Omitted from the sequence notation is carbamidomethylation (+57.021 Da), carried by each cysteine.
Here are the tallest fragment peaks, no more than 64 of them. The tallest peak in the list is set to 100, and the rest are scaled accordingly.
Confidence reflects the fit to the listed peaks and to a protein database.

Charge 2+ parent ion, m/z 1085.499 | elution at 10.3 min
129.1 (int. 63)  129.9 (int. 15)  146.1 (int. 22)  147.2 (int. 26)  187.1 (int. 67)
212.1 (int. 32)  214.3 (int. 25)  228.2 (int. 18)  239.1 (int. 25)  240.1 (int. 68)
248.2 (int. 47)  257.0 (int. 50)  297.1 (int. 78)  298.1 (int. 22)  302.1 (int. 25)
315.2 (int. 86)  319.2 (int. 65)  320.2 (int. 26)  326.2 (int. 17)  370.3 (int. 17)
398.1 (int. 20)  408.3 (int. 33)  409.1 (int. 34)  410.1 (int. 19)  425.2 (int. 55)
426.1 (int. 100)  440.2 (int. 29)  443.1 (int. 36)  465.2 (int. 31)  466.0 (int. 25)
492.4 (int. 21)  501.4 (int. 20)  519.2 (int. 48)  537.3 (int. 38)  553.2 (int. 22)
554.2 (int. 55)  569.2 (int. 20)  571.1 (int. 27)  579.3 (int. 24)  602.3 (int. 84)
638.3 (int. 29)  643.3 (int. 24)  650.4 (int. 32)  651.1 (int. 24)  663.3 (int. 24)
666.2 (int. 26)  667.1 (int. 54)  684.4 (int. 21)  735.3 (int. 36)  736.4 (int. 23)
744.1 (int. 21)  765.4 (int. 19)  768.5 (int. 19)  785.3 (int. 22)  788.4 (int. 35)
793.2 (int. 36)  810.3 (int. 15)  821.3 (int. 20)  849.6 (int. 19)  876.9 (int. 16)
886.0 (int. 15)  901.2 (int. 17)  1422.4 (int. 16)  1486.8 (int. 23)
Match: QQGEQICWGGSSSVM(+15.99)SLATK (confidence 98%)
Modified residues: oxidation on M15 | Molecular formula: C89H144N26O33S2 | Monoisotopic mass: 2168.9831 Da | Observed mass: 2168.983 Da | Residues whose order the peaks leave open: G3-E4, C7-S13, V14-M15, S16-L17
Fragment ions:
* 147.2 = y1
* 248.2 = y2
* 319.2 = y3
* 519.2 = y5
* 765.4 = y7
* 744.1 = y14++
* 257.0 = b2
* 443.1 = b4
* 571.1 = b5
* 684.4 = b6
* 129.1 = y1-H2O
* 302.1 = y3-NH3
* 239.1 = b2-H2O
* 240.1 = b2-NH3
* 297.1 = b3-NH3
* 426.1 = b4-NH3
* 553.2 = b5-H2O
* 554.2 = b5-NH3
* 667.1 = b6-NH3
* 666.2 = b6-H2O or y6

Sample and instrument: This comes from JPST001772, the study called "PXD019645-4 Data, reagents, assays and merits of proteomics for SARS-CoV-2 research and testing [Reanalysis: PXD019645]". Cell lysates digested, fractionated, analysed by LC-MS/MS on an Orbitrap Fusion Lumos. Peptides were produced with trypsin as the protease. Note that the instrument was Orbitrap Fusion Lumos. Fragments were measured at unit resolution, so match them within 0.5 m/z.